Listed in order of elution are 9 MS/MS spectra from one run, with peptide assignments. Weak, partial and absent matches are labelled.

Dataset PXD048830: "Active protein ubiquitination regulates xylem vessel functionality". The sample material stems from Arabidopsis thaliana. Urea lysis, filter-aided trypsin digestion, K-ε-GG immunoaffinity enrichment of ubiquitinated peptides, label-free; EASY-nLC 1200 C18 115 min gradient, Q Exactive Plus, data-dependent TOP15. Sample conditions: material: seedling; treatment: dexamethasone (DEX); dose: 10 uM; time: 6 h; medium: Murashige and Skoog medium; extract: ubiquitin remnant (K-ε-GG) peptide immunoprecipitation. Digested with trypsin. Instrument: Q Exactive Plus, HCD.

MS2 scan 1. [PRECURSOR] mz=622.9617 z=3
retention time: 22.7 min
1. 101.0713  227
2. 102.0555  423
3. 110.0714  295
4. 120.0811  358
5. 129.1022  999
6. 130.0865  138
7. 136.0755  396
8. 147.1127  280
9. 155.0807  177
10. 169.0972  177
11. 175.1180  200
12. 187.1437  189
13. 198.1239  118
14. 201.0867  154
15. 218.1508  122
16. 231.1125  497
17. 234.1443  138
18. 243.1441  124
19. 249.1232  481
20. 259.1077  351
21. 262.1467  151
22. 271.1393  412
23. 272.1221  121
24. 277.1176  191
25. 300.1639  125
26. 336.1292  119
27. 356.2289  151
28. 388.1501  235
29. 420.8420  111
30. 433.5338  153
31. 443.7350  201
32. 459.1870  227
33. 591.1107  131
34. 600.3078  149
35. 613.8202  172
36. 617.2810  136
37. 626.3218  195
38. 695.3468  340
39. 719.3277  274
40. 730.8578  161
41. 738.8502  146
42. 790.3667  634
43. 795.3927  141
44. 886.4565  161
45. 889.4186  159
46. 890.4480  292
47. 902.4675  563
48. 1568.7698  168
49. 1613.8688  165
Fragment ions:
102.0555,a1
120.0811,immonium F
129.1022,y1-H2O
130.0865,y1-NH3
147.1127,y1
218.1508,y2
249.1232,a2
259.1077,b2-H2O
272.1221,internal-EAA
277.1176,b2
388.1501,b3-H2O
459.1870,b4-H2O
695.3468,y13(2+)
719.3277,y7
730.8578,y14(2+)
790.3667,y8
795.3927,y15(2+)
What it could be:
  EFEAATNAK[+114.0429]ANGENSAK isolated at M+1: probable
Modified residues: a diglycine remnant of ubiquitin on K9 | Observed mass: 1865.863 Da (M+1 peak) | Order not fixed by the main ion series: E1-F2, A5-K9, N11-S15

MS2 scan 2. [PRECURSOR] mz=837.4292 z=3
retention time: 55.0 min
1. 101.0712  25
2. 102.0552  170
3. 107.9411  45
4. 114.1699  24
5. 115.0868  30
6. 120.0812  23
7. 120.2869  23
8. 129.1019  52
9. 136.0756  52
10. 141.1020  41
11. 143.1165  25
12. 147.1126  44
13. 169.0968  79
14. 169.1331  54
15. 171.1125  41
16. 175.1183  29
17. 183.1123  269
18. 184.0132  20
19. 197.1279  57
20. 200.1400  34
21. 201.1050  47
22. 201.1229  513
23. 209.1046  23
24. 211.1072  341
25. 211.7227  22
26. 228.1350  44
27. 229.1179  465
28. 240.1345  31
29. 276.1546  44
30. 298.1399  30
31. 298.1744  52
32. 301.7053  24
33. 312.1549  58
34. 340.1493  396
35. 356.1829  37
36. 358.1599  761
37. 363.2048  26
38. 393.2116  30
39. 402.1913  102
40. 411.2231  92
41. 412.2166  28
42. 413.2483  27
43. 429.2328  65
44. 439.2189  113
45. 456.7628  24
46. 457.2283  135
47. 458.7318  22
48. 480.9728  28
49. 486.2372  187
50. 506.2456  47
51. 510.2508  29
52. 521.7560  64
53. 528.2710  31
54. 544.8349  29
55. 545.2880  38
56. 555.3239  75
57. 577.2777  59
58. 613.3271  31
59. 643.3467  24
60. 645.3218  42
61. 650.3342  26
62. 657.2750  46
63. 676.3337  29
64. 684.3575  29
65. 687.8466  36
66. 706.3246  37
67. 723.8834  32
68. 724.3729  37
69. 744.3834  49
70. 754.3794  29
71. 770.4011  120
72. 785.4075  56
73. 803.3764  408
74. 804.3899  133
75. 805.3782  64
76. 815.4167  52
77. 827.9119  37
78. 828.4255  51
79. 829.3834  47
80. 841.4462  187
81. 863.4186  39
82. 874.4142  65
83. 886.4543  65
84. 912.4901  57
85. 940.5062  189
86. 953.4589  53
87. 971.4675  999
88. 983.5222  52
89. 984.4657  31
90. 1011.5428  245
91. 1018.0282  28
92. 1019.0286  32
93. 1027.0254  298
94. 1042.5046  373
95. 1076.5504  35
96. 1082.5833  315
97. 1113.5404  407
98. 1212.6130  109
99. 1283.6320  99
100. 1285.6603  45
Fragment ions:
102.0552,a1
129.1019,y1-H2O
141.1020,internal-AP-CO
143.1165,internal-AV-CO
147.1126,y1
169.0968,internal-AP
169.1331,internal-VP-CO
171.1125,internal-AV
197.1279,internal-VP
201.1229,a2
211.1072,b2-H2O
229.1179,b2
240.1345,internal-AAP
276.1546,y2
298.1399,internal-APE
298.1744,internal-PVT
340.1493,b3-H2O
358.1599,b3
402.1913,y7(2+)
413.2483,internal-K[+114.0429]AV
429.2328,a4
439.2189,b4-H2O
457.2283,b4
486.2372,y9(2+)
506.2456,y4
521.7560,y10(2+)
577.2777,y5
657.2750,internal-PEATEE
706.3246,y6
770.4011,internal-PVTTEK[+114.0429]
803.3764,y7
827.9119,y15(2+)
874.4142,y8
953.4589,y9-H2O
971.4675,y9
1018.0282,y19-H2O(2+)
1027.0254,y19(2+)
1042.5046,y10
1076.5504,y20(2+)
1113.5404,y11
1212.6130,y12
What it could be:
  EVEVPVTTEK[+114.0429]AVAAPAPEATEEK isolated at M+1: secure
Modified residues: a diglycine remnant of ubiquitin on K10 | Observed mass: 2509.266 Da (M+1 peak) | Order not fixed by the main ion series: E1-V2, P5-T8, E9-A11, T20-E21

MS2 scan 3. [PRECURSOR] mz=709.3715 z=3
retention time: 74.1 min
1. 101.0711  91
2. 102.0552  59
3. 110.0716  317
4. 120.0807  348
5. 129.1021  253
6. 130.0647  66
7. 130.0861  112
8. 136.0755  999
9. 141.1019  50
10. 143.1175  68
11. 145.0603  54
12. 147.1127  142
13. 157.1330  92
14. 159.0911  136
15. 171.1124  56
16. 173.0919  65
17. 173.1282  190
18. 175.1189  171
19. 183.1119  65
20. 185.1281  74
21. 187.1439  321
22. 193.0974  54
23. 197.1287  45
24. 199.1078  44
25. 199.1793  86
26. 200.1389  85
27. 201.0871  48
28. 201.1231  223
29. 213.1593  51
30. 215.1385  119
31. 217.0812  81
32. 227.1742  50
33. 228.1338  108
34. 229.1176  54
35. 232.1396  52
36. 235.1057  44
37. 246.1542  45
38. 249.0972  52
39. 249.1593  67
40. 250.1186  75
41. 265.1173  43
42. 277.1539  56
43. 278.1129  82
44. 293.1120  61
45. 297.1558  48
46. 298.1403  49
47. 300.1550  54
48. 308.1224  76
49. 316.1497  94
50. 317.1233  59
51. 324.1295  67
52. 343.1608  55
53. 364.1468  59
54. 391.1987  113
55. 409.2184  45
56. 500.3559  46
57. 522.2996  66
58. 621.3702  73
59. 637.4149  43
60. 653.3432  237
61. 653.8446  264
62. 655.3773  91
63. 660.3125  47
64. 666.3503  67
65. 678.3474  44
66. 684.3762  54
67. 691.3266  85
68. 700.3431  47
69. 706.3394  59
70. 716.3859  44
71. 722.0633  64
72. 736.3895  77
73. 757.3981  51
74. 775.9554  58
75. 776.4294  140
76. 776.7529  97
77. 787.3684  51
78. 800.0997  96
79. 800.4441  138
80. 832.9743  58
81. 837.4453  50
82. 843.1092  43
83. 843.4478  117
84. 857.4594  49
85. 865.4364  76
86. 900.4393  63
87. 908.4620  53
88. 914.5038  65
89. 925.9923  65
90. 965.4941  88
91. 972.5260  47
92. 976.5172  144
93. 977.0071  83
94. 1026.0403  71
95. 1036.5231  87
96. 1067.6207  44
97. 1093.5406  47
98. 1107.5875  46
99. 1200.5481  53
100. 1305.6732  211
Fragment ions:
102.0552,immonium E
136.0755,immonium Y
173.1282,a2
175.1189,y1
183.1119,b2-H2O
201.1231,b2
246.1542,y2
298.1403,b3-H2O
316.1497,b3
343.1608,internal-DIN
391.1987,internal-INY
409.2184,y3
522.2996,y4
621.3702,y5
653.3432,y10(2+)
653.8446,y10(2+) 13C
678.3474,a6
706.3394,b6
736.3895,y6
865.4364,y7
1107.5875,y8
1305.6732,y10
What it could be:
  LSDINYIPTK[+114.0429]EDVLYAR isolated at M+2: secure
Modified residues: a diglycine remnant of ubiquitin on K10 | Observed mass: 2125.093 Da (M+2 peak) | Order not fixed by the main ion series: L1-S2, I4-Y6, P8-T9

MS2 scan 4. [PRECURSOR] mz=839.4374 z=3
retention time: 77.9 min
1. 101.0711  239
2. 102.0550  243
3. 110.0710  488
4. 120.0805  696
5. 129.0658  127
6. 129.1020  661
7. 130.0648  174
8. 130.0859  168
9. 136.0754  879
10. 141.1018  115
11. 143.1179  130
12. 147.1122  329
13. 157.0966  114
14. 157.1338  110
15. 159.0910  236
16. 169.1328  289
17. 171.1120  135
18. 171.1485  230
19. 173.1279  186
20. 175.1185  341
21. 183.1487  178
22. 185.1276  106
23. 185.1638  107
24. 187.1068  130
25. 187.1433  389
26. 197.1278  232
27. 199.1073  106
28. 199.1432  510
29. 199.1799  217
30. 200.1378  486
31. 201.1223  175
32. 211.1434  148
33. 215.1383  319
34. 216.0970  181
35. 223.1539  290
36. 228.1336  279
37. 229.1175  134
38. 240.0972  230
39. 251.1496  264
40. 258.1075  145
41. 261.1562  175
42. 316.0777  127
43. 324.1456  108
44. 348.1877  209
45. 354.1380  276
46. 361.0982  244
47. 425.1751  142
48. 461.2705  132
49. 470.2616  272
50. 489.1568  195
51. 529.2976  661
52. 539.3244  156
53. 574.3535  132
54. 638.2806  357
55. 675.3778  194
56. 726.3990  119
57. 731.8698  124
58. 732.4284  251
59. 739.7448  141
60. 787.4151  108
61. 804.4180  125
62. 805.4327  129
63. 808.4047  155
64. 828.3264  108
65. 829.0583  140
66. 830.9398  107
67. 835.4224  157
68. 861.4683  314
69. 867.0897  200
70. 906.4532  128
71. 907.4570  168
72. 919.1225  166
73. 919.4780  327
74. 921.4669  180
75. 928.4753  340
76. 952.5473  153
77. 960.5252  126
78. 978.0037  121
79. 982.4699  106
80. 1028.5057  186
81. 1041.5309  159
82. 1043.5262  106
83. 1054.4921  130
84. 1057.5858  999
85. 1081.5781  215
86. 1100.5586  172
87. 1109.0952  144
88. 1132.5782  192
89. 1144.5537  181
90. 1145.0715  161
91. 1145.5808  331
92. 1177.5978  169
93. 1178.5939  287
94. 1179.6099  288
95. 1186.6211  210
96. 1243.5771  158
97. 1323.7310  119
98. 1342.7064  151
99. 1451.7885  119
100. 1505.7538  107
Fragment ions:
101.0711,immonium Q
102.0550,a1
129.1020,y1-H2O
130.0859,y1-NH3
136.0754,immonium Y
147.1122,y1
187.1068,y2-NH3
240.0972,b2-H2O
258.1075,b2
261.1562,y3
348.1877,y4
354.1380,b3-H2O
425.1751,b4-H2O
461.2705,y5
529.2976,y11(2+)
574.3535,y6
638.2806,b6-H2O
732.4284,y8
861.4683,y9
960.5252,y10
1028.5057,b18(2+)
1057.5858,y11
1186.6211,y12
1342.7064,y14
What it could be:
  EQNANVK[+114.0429]LYGVEPVESAILSGGK: secure
Modified residues: a diglycine remnant of ubiquitin on K7 | Error: -0.6 ppm | Observed mass: 2515.290 Da | Order not fixed by the main ion series: E1-Q2, N3-Y9, G10-V11, S16-A17

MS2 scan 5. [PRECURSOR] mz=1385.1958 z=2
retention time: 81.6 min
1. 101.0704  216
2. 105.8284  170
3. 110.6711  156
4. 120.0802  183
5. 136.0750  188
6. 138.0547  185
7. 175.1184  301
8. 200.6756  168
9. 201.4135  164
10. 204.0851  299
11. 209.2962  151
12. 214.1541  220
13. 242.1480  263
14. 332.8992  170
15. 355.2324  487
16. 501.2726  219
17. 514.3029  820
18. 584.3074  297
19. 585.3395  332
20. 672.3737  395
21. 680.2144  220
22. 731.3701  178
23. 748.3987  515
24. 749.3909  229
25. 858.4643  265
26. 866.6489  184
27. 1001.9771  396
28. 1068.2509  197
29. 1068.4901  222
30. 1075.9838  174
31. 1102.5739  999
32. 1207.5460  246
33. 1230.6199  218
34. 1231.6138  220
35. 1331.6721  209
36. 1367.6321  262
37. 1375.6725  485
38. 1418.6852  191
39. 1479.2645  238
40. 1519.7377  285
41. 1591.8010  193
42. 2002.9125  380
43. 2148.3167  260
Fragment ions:
101.0704,a1
120.0802,immonium F
136.0750,immonium Y
175.1184,y1
214.1541,a2
242.1480,b2
355.2324,b3
501.2726,b4-NH3
514.3029,y3
585.3395,y4
672.3737,y5
748.3987,b6-H2O
749.3909,b6-NH3
858.4643,y6
1001.9771,y18(2+)
1102.5739,y8
1207.5460,y21(2+)
1230.6199,y10
1231.6138,b11-H2O
1331.6721,y11
1375.6725,parent-H2O(2+)
1418.6852,y12
1519.7377,y13
2002.9125,y18
What it could be:
  QLIYTFPEDAATSTGAPFWSAPK[+114.0429]R isolated at M+1: secure
Modified residues: a diglycine remnant of ubiquitin on K23 | Observed mass: 2768.377 Da (M+1 peak) | Order not fixed by the main ion series: Q1-L2, Y4-F6, P7-A11, G15-A16, P17-F18, P22-K23

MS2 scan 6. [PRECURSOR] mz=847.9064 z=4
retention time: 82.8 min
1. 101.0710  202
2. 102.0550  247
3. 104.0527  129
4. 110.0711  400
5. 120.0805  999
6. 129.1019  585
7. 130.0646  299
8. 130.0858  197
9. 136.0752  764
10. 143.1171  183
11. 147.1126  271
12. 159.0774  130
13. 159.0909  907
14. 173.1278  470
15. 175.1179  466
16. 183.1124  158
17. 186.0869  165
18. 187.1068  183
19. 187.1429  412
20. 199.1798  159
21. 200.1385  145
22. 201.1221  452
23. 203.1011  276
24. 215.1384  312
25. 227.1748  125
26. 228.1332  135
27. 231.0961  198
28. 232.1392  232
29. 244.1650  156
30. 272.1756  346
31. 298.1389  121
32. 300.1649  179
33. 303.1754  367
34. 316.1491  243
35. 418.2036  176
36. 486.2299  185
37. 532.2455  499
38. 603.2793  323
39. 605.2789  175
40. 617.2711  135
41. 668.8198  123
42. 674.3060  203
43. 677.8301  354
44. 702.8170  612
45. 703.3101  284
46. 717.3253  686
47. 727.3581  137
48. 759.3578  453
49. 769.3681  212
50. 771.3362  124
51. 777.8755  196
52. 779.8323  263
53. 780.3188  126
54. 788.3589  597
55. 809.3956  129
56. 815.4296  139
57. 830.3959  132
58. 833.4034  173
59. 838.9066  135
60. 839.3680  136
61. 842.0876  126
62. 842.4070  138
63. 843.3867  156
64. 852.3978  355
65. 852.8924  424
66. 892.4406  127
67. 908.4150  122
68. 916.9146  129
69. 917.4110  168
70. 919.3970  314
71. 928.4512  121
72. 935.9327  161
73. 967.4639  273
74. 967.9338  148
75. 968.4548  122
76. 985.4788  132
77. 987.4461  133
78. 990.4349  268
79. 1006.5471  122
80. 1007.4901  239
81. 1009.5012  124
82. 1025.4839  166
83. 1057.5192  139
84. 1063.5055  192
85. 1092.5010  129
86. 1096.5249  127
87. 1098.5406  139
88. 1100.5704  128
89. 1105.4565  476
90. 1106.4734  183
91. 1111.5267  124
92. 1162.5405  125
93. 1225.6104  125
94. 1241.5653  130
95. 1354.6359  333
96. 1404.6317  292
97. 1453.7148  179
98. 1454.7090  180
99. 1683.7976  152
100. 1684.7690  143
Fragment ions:
102.0550,immonium E
104.0527,immonium M
110.0711,immonium H
159.0774,internal-AS
159.0909,immonium W
173.1278,a2
175.1179,y1
183.1124,b2-H2O
186.0869,internal-AN
187.1429,internal-LT-CO
201.1221,b2
203.1011,internal-TE-CO
215.1384,internal-LT
231.0961,internal-TE
232.1392,y2
298.1389,b3-H2O
300.1649,internal-GK[+114.0429]
303.1754,y3
316.1491,b3
418.2036,y4
486.2299,internal-EWIG
532.2455,y5
603.2793,y6
668.8198,b13-H2O(2+)
674.3060,y12(2+)
677.8301,b13(2+)
702.8170,y13(2+)
717.3253,y7
727.3581,b14(2+)
759.3578,y14(2+)
771.3362,y8-NH3
777.8755,b15(2+)
788.3589,y8
833.4034,b16-H2O(2+)
842.4070,b16(2+)
843.3867,y15-H2O(2+)
852.3978,y15(2+)
852.8924,y15(2+) 13C
908.4150,y16-NH3(2+)
916.9146,y16(2+)
917.4110,y16(2+) 13C
919.3970,y9
990.4349,y10
1105.4565,y11
1225.6104,b12
1354.6359,b13
1404.6317,y13
1453.7148,b14
1454.7090,b14 13C
1683.7976,b16
What it could be:
  LSDLTALHASSEEVTEWIGK[+114.0429]DAMANANDAGR isolated at M+2: secure
Modified residues: a diglycine remnant of ubiquitin on K20 | Observed mass: 3387.596 Da (M+2 peak) | Order not fixed by the main ion series: L1-S2, L4-E12

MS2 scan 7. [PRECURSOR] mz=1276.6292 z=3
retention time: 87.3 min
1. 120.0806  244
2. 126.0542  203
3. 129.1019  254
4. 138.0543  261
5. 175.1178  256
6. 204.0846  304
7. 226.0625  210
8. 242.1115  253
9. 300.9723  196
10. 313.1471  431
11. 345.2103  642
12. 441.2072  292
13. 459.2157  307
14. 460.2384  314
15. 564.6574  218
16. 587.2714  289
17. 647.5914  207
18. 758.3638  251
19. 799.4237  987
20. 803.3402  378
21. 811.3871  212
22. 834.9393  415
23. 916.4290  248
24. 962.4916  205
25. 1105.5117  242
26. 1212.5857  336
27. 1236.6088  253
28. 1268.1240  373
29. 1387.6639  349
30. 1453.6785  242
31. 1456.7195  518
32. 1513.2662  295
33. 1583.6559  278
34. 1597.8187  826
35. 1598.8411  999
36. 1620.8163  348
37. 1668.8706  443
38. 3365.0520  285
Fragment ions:
129.1019,y1-H2O
242.1115,b3-H2O
313.1471,b4-H2O
345.2103,y3
441.2072,b5-H2O
459.2157,b5
460.2384,y4
587.2714,b6
799.4237,y13(2+)
803.3402,b8
834.9393,y14(2+)
916.4290,b9
1268.1240,y22-NH3(2+)
1597.8187,y13
1620.8163,y28(2+)
1668.8706,y14
What it could be:
  SATAQQSEIETEQVGEDLLEAPLLQEEK[+114.0429]SVDPTK isolated at M+1: uncertain
Observed mass: 3826.866 Da (M+1 peak)

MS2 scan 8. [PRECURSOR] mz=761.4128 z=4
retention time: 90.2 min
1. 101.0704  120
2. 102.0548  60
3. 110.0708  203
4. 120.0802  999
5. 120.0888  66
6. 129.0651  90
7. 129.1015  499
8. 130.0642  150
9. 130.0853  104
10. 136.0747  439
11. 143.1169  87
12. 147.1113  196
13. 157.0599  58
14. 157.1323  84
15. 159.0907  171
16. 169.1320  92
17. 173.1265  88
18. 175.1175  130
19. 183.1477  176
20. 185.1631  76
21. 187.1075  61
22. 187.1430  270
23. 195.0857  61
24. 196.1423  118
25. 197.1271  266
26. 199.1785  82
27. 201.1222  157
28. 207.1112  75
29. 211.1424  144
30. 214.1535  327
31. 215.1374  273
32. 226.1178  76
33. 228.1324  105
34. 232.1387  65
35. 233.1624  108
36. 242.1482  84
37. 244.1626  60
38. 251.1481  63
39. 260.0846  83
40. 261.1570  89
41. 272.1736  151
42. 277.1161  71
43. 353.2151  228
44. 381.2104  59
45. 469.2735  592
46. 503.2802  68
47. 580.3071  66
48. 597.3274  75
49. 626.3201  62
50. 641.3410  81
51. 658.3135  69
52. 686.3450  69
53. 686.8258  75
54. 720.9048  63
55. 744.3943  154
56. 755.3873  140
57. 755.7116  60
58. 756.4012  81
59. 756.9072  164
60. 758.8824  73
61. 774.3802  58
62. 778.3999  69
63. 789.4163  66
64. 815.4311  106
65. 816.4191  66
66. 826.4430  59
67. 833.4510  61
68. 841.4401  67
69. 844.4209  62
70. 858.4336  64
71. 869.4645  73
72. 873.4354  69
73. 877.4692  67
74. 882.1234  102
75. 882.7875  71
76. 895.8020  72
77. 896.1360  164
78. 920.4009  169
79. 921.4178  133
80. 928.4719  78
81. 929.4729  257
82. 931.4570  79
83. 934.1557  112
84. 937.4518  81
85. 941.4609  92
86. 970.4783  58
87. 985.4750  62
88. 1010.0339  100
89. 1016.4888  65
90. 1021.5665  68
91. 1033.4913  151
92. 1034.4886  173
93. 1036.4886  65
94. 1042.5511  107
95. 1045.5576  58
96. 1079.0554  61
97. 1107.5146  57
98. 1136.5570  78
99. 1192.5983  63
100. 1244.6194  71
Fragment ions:
101.0704,a1
102.0548,immonium E
110.0708,immonium H
120.0802,immonium F
129.1015,y1-H2O
130.0853,y1-NH3
147.1113,y1
214.1535,a2
242.1482,b2
381.2104,b4-NH3
469.2735,y4
503.2802,b9-H2O(2+)
580.3071,y5-NH3
597.3274,y5
744.3943,y6
758.8824,y13(2+)
815.4311,y7
869.4645,b8-NH3
882.1234,y22(3+)
929.4729,y8
934.1557,y24(3+)
1010.0339,y17(2+)
1042.5511,y9
1192.5983,y20(2+)
What it could be:
  QIGVFLDLHFINKPEFTLNAFQPPQK isolated at M+1: probable
Modified residues: none | Observed mass: 3041.622 Da (M+1 peak) | Order not fixed by the main ion series: Q1-I2, G3-V4, F5-L6, D7-H9, F10-K13, P14-T17, P23-Q25

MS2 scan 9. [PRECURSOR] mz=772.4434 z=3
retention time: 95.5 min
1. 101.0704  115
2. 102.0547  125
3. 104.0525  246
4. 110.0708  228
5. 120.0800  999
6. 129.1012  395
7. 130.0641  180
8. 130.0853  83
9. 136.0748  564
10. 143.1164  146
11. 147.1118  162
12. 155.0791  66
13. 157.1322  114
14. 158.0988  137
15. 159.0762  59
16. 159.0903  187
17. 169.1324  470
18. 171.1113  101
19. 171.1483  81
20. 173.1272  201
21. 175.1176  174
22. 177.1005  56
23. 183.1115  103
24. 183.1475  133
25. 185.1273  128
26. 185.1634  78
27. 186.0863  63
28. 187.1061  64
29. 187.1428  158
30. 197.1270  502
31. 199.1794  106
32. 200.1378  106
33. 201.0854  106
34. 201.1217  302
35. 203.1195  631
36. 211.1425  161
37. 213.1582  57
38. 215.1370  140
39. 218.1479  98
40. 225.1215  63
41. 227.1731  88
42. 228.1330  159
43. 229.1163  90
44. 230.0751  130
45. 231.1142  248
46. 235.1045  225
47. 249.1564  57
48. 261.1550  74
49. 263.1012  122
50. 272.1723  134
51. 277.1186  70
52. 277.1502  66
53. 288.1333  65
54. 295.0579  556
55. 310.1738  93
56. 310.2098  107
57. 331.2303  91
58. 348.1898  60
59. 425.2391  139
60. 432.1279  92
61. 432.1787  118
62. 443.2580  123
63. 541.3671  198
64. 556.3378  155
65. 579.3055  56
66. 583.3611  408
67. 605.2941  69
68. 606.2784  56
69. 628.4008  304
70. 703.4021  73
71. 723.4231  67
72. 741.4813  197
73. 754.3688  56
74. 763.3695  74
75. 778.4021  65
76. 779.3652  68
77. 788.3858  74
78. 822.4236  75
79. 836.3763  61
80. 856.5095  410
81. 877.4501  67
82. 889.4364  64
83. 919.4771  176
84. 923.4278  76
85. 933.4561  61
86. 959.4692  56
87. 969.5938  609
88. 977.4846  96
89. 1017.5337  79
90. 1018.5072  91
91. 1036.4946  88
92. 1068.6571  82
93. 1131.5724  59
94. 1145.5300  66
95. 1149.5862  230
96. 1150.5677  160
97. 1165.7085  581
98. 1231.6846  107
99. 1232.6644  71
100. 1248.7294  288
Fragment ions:
104.0525,immonium M
120.0800,immonium F
129.1012,y1-H2O
130.0853,y1-NH3
147.1118,y1
200.1378,y2-H2O
201.1217,y2-NH3
203.1195,a2
218.1479,y2
231.1142,b2
310.2098,internal-LPV
331.2303,y3
425.2391,internal-PVID
443.2580,internal-K[+114.0429]SL
541.3671,y5
556.3378,internal-K[+114.0429]SLL
583.3611,y11(2+)
628.4008,y6
741.4813,y7
778.4021,b13-H2O(2+)
856.5095,y8
923.4278,b7
969.5938,y9
1018.5072,b8-H2O
1036.4946,b8
1068.6571,y10
1131.5724,b9-H2O
1149.5862,b9
1165.7085,y11
What it could be:
  MVTDFK[+114.0429]SLLPVIDISPLLAK isolated at M+1: secure
Modified residues: a diglycine remnant of ubiquitin on K6 | Observed mass: 2314.308 Da (M+1 peak) | Order not fixed by the main ion series: M1-V2, T3-S7, P16-L17